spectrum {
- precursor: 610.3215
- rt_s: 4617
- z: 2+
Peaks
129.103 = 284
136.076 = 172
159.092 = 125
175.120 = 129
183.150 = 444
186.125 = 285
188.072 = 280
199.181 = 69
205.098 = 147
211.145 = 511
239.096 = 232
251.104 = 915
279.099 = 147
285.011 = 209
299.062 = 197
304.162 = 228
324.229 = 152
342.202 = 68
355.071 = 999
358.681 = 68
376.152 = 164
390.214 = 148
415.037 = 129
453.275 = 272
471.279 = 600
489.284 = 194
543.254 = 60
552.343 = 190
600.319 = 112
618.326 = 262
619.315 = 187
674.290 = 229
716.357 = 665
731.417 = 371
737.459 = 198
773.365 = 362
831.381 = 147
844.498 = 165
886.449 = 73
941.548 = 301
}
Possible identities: {"DYPLIEVGKW": 0.99}
Mods: none
Chemical formula: C59H86N12O16
Calculated monoisotopic mass: 1218.6285 Da
Backbone bonds with an ion: 7 of 9
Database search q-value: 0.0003
Measured neutral mass: 1218.628 Da
Stretches of unproven order: D1-Y2, G8-K9
Fragment assignments: 251.104 a2, 471.279 y8^2, 731.417 y6, 941.548 y8, 453.275 int(PLIE), 618.326 y5, 489.284 y4, 552.343 int(PLIEV), 136.076 imm. Y, 844.498 y7, 376.152 b3, 324.229 int(PLI), 390.214 y3, 279.099 b2, 205.098 y1, 159.092 imm. W, 600.319 y5-18, 342.202 int(IEV)

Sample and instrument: Peptides were produced with trypsin as the protease. Acquired on Q Exactive with HCD.